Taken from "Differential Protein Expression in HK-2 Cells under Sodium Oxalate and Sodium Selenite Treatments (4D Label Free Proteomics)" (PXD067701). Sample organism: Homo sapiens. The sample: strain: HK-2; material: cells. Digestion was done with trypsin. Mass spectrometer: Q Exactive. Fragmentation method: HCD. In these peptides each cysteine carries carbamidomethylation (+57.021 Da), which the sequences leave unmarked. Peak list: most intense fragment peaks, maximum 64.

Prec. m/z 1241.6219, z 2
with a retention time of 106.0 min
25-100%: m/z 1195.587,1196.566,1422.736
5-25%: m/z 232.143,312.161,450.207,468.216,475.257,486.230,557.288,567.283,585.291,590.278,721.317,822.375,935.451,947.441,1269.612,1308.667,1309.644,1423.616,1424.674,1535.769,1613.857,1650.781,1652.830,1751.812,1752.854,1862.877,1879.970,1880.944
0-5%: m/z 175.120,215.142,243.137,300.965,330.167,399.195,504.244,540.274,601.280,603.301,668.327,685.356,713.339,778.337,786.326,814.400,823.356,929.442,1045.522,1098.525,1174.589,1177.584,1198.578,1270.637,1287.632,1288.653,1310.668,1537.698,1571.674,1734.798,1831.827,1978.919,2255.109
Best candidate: ELSSSVQTDINLPYLTMDSSGPK, confident
Calculated mass: 2481.1945 Da
Error: +14.0 ppm
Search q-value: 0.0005
Protein's organism: Homo sapiens
Observed mass: 2481.229 Da
Cleavage: one end was not made by the enzyme
Order not fixed by the main ion series: E1-L2, S4-V6, Q7-T8, I10-N11, S19-K23
Fragment assignments:
| m/z | ion |
|---|---|
| 475.257 | y5 |
| 590.278 | y6 |
| 721.317 | y7 |
| 822.375 | y8 |
| 935.451 | y9 |
| 1098.525 | y10 |
| 1195.587 | y11 |
| 1308.667 | y12 |
| 1535.769 | y14 |
| 1650.781 | y15 |
| 243.137 | b2 |
| 330.167 | b3 |
| 603.301 | b6 |
| 947.441 | b9 |
| 1287.632 | b12 |
| 1734.798 | y16-NH3 |
| 1862.877 | y17-NH3 |
| 312.161 | b3-H2O |
| 399.195 | b4-H2O |
| 585.291 | b6-H2O |
| 713.339 | b7-H2O |
| 814.400 | b8-H2O |
| 1269.612 | b12-H2O |
| 1270.637 | b12-NH3 |
| 215.142 | a2 |